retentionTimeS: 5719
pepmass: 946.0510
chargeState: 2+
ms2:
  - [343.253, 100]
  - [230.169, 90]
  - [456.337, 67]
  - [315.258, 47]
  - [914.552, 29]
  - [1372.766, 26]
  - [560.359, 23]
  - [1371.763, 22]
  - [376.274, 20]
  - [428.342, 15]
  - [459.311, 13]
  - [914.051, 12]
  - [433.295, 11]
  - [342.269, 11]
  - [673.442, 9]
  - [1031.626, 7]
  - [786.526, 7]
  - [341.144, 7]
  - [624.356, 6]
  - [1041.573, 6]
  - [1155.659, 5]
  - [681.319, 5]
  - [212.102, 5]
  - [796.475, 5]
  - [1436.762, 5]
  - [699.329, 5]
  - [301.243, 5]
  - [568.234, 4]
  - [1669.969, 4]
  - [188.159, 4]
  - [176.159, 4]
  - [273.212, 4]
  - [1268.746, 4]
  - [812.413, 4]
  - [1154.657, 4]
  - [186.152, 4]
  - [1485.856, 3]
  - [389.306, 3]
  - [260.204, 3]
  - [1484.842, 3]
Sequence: [+229.1629]-IIPNESGTLITM[+15.9949]K[+229.1629]
Probability: 99%
Molecular formula: C78[13C]8H149N17[15N]2O25S
Calculated monoisotopic mass: 1890.0902 Da
Bonds covered: 7 of 12
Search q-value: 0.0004
Order taken from the database: P3-E5, S6-T8, T11-M12
Assignments: 376.27 [y1 +K[+229.1629]], 624.36 [y3 +TM[+15.9949]], 343.25 [b1 +[+229.1629]-I], 456.34 [b2 +I], 796.48 [b5 +PNE], 1041.57 [b8 +SGT], 1154.66 [b9 +L], 459.31 [y2-64], 560.36 [y3-64], 673.44 [y4-64], 786.53 [y5-64], 1031.63 [y8-64], 1371.76 [y11-64], 1484.84 [y12-64], 315.26 [a1], 428.34 [a2], 914.05 [precursor-64^2], 212.10 [internal-PN], 341.14 [internal-PNE], 230.17 [whole tag], 1372.77 [y11-64 13C], 1485.86 [y12-64 13C]

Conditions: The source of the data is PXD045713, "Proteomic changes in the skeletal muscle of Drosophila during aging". Sample from Drosophila melanogaster. Recorded for this sample: run type: fraction series; strain: w1118; material: thorax (skeletal muscle), male; mixed conditions: age 1 week and 8 weeks; fraction: 5. Cleaved with trypsin. Instrument: Orbitrap Fusion (fragmentation by HCD).